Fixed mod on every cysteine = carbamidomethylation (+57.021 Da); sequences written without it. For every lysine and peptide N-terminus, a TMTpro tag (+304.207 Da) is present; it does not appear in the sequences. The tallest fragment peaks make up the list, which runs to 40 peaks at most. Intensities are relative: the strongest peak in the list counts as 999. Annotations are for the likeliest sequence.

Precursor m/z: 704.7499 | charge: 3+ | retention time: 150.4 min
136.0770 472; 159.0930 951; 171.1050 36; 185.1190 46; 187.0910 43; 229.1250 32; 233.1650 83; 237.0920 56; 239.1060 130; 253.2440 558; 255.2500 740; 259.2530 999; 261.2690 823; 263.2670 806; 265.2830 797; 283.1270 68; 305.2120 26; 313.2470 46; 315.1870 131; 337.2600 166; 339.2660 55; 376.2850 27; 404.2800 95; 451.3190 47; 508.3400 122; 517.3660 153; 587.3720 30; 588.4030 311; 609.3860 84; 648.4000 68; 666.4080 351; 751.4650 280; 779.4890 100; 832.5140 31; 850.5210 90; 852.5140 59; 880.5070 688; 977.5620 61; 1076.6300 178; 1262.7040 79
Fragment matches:
- 451.3190: y1+ +K
- 508.3400: y2+ +G
- 609.3860: y3+ +T
- 666.4080: y4+ +G
- 779.4890: y5+ +I
- 850.5210: y6+ +A
- 404.2800: b1+ +V
- 517.3660: b2+ +L
- 588.4030: b3+ +A
- 751.4650: b4+ +Y
- 880.5070: b5+ +E
- 977.5620: b6+ +P
- 1076.6300: b7+ +V
- 1262.7040: b8+ +W
- 648.4000: y4-H2O+
- 832.5140: y6-H2O+
- 376.2850: a1+
- 852.5140: a5+
- 136.0770: Y immonium
- 159.0930: W immonium
- 305.2120: intact tag
Putative peptide: VLAYEPVWAIGTGK
Est. probability: 99%
Modified residues: only the fixed ones | Chemical formula: C88[13C]14H160N18[15N]4O25 | Matched intensity: 43% | Observed mass: 2111.228 Da | Peptide ends: one end was not made by the enzyme | Residues whose order the peaks leave open: none

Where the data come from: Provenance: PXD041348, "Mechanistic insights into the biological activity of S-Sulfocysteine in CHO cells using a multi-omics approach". The analysed material came from Cricetulus griseus. The sample: run type: fraction series; strain: CHO-K1 GS; material: cells; extract: tryptic peptides, high pH reversed-phase fraction; fraction: fraction 4. The protease used was trypsin. Acquired on timsTOF Pro.